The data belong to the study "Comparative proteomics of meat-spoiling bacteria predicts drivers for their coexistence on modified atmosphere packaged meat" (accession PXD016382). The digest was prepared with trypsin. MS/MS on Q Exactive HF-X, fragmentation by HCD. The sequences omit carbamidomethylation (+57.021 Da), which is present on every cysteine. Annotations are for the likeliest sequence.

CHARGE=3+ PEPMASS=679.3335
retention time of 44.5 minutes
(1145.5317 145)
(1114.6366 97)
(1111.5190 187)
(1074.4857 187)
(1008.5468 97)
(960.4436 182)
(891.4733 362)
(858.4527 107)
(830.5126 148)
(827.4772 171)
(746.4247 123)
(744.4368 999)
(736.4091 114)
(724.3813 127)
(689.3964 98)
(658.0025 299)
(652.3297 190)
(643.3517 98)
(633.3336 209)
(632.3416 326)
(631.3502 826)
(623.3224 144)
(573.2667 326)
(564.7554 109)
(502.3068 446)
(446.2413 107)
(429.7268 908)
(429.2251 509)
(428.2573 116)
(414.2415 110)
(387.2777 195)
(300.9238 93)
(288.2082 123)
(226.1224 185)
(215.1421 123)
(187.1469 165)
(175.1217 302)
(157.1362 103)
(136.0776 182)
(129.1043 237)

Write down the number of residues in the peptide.
18 residues in total.

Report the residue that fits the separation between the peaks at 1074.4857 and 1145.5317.
The gap comes to 71.0460. The residue that fits is alanine (A), residue mass 71.0371.

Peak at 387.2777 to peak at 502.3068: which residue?
Taking the difference yields 115.0291, in agreement with aspartate (D), residue mass 115.0269.

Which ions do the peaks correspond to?
175.1217,y1 +R
288.2082,y2 +I
387.2777,y3 +V
502.3068,y4 +D
631.3502,y5 +E
744.4368,y6 +L
891.4733,y7 +M(+15.99)
446.2413,y7^2
428.2573,b4
643.3517,b6 +NT
960.4436,b9 +SN(+0.98)D
1074.4857,b10 +N
1145.5317,b11 +A
573.2667,b11^2
827.4772,y7-CH4SO
414.2415,y7-CH4SO^2
564.7554,b11-NH3^2
658.0025,precursor-CH4SO^3

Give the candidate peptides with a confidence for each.
KADLNTSN(+0.98)DNAM(+15.99)LEDVIR [85%] / KADLN(+0.98)TSNDNAM(+15.99)LEDVIR [5%]
Localization is not certain.

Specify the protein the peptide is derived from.
Formate acetyltransferase (pflB, A0A2X0QM41, Brochothrix thermosphacta), residues 203 to 220 (shared; other genes: 1).

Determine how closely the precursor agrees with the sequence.
Theory gives m/z 679.3249; the error is then +12.7 ppm.

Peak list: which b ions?
b4, b6, b9, b10 and b11.

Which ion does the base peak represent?
That's y6 at m/z 744.4368, in other words the last 6 residues (LEDVIR), charge 1+.